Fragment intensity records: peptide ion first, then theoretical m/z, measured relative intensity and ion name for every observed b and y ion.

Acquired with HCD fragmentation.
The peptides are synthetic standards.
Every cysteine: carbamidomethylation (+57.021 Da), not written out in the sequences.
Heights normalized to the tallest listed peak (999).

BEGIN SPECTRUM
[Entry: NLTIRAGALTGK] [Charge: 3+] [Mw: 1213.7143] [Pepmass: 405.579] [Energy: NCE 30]
- (886.5469,6) = y9
- (797.4628,23) = b8
- (773.4628,17) = y8
- (617.3617,37) = y7
- (550.8430,157) = y11++
- (546.3246,34) = y6
- (494.3009,999) = y10++
- (443.7771,375) = y9++
- (442.2660,6) = b4
- (418.2660,75) = y4
- (387.2350,114) = y8++
- (329.1819,5) = b3
- (305.1819,275) = y3
- (228.1343,67) = b2
- (209.6366,20) = y4++
- (204.1343,296) = y2
- (147.1128,166) = y1
END SPECTRUM

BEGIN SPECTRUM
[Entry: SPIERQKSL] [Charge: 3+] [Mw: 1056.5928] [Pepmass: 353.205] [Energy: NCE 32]
- (873.5153,401) = y7
- (760.4312,999) = y6
- (631.3886,192) = y5
- (437.2613,695) = y7++
- (420.2403,152) = b7++
- (380.7192,460) = y6++
- (219.1339,363) = y2
- (185.0921,141) = b2
- (132.1019,391) = y1
END SPECTRUM

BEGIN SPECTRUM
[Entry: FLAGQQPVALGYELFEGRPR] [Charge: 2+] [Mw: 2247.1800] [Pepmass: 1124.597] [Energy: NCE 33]
- (1603.8591,622) = y14
- (1407.7379,284) = y12
- (1336.7008,263) = y11
- (1223.6167,496) = y10
- (994.5211,379) = y18++
- (959.0025,348) = y17++
- (912.4938,148) = b9
- (874.4894,352) = y7
- (866.4625,165) = y15++
- (802.4332,853) = y14++
- (704.3726,149) = y12++
- (645.3355,512) = b6
- (517.2769,482) = b5
- (485.2943,999) = y4
- (332.1969,232) = b3
- (272.1717,676) = y2
- (261.1598,508) = b2
- (175.1190,310) = y1
END SPECTRUM

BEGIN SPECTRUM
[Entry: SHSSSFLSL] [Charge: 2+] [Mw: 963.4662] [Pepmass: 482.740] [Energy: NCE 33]
- (833.3788,59) = b8
- (746.3468,221) = b7
- (633.2627,561) = b6
- (486.1943,193) = b5
- (417.1931,25) = b8++
- (399.1623,94) = b4
- (373.6770,9) = b7++
- (332.2180,11) = y3
- (312.1302,166) = b3
- (225.0982,476) = b2
- (219.1339,999) = y2
- (132.1019,637) = y1
- (110.0706,65) = H immonium
END SPECTRUM

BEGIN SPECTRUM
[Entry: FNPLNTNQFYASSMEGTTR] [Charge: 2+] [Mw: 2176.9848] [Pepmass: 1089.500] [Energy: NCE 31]
- (1916.8807,72) = y17
- (1819.8279,62) = y16
- (1706.7439,453) = y15
- (1592.7009,435) = y14
- (1491.6533,427) = y13
- (1377.6104,374) = y12
- (1249.5518,808) = y11
- (1102.4834,999) = y10
- (1076.5160,28) = b9
- (1015.9655,15) = y18++
- (958.9440,409) = y17++
- (939.4200,900) = y9
- (929.4476,38) = b8
- (868.3829,746) = y8
- (853.8755,24) = y15++
- (781.3509,362) = y7
- (694.3188,172) = y6
- (687.3461,48) = b6
- (586.2984,49) = b5
- (563.2784,206) = y5
- (472.2554,119) = b4
- (434.2358,518) = y4
- (377.2143,58) = y3
- (359.1714,201) = b3
- (276.1666,95) = y2
- (262.1186,886) = b2
- (175.1190,150) = y1
END SPECTRUM

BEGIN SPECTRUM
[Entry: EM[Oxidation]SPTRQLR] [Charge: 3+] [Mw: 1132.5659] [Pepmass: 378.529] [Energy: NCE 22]
- (502.7689,45) = y8++
- (429.2512,999) = y7++
- (416.2616,21) = y3
- (385.7352,625) = y6++
- (337.2088,68) = y5++
- (288.2030,9) = y2
- (286.6850,23) = y4++
- (277.0853,13) = b2
- (175.1190,23) = y1
END SPECTRUM

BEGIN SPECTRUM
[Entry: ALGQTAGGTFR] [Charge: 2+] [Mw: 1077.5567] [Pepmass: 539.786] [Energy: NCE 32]
- (1007.5269,9) = y10
- (894.4428,999) = y9
- (837.4213,109) = y8
- (709.3628,921) = y7
- (608.3151,589) = y6
- (542.2933,10) = b6
- (537.2780,600) = y5
- (504.2671,4) = y10++
- (480.2565,103) = y4
- (471.2562,34) = b5
- (423.2350,25) = y3
- (419.2143,9) = y8++
- (370.2085,35) = b4
- (355.1850,15) = y7++
- (322.1874,30) = y2
- (304.6612,15) = y6++
- (242.1499,64) = b3
- (185.1284,371) = b2
- (175.1190,54) = y1
END SPECTRUM

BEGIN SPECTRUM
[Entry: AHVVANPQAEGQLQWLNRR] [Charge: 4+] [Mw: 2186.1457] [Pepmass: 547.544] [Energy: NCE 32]
- (749.8973,151) = y12++
- (685.8680,999) = y11++
- (658.3413,27) = b13++
- (650.3495,393) = y10++
- (594.3116,57) = y15+++
- (592.3202,358) = b6
- (585.8282,270) = y9++
- (532.6182,235) = y13+++
- (500.2673,23) = y12+++
- (493.2881,28) = y7++
- (478.2773,70) = b5
- (444.7379,21) = b9++
- (409.2194,56) = b8++
- (407.2401,47) = b4
- (345.1901,92) = b7++
- (308.1717,119) = b3
- (175.1190,101) = y1
END SPECTRUM

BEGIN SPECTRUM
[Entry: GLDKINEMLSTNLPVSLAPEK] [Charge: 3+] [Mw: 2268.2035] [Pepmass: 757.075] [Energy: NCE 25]
- (1429.7356,58) = b13
- (1368.7733,10) = y13
- (1316.6515,55) = b12
- (1255.6892,60) = y12
- (1202.6085,22) = b11
- (1168.6572,33) = y11
- (1101.5609,42) = b10
- (1067.6095,85) = y10
- (1014.5289,126) = b9
- (953.5666,85) = y9
- (949.0086,12) = b18++
- (913.4901,10) = b17++
- (901.4448,164) = b8
- (840.4825,999) = y8
- (813.4320,15) = b15++
- (770.4043,115) = b7
- (743.4298,49) = y7
- (715.3714,320) = b13++
- (658.8294,70) = b12++
- (644.3614,118) = y6
- (601.8079,11) = b11++
- (557.3293,33) = y5
- (551.2841,57) = b10++
- (527.3188,34) = b5
- (507.7681,62) = b9++
- (477.2870,43) = y9++
- (451.2260,44) = b8++
- (444.2453,115) = y4
- (420.7449,318) = y8++
- (414.2347,16) = b4
- (385.7058,18) = b7++
- (373.2082,241) = y3
- (286.1397,9) = b3
- (276.1554,6) = y2
- (171.1128,16) = b2
- (147.1128,26) = y1
END SPECTRUM

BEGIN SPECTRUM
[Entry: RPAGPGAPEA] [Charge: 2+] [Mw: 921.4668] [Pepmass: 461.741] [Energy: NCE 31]
- (833.4265,80) = b9
- (607.3311,999) = b7
- (536.2939,104) = b6
- (479.2725,5) = b5
- (417.2169,12) = b9++
- (387.1874,12) = y4
- (382.2197,21) = b4
- (352.6956,47) = b8++
- (325.1983,7) = b3
- (316.1503,411) = y3
- (304.1692,111) = b7++
- (268.6506,16) = b6++
- (254.1611,9) = b2
- (219.0975,22) = y2
END SPECTRUM

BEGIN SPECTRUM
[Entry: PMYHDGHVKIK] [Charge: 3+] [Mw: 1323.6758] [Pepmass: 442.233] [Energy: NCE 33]
- (933.5265,152) = y8
- (838.3301,104) = b7
- (796.4676,262) = y7
- (681.4406,180) = y6
- (614.3188,951) = y10++
- (548.7985,999) = y9++
- (533.2504,260) = b9++
- (487.3603,242) = y4
- (467.2669,842) = y8++
- (419.6687,140) = b7++
- (388.2918,188) = y3
- (341.2239,160) = y6++
- (312.7132,106) = y5++
- (265.1150,74) = b4++
- (260.1969,311) = y2
- (229.1005,330) = b2
- (147.1128,745) = y1
END SPECTRUM